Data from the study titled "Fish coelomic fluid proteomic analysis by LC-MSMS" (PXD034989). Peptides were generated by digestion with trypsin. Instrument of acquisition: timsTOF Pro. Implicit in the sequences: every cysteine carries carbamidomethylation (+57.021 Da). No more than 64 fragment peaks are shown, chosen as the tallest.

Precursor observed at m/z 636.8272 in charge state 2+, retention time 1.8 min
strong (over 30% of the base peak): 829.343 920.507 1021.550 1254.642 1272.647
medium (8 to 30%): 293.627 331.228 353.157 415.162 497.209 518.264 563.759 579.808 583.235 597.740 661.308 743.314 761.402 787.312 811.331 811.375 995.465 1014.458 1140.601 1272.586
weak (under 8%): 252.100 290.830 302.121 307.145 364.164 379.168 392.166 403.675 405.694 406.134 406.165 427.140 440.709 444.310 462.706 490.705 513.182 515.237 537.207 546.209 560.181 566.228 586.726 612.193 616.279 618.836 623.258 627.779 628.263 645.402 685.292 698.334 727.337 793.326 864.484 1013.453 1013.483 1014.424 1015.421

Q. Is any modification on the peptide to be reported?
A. No, none to report.

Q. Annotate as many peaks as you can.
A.
331.228	y3
353.157	b4
392.166	b5-H2O
406.165	b10-H2O++
444.310	y4
462.706	b11-H2O++
497.209	b6
566.228	b7-H2O
579.808	y12++
685.292	b8
811.331	b10-H2O
829.343	b10
920.507	y10
995.465	b12-H2O
1013.453	b12
1021.550	y11
1140.601	y12-H2O
1272.647	parent

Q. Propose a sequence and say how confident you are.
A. GGHTGSSTGSLAIK - 99%

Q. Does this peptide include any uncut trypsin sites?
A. None.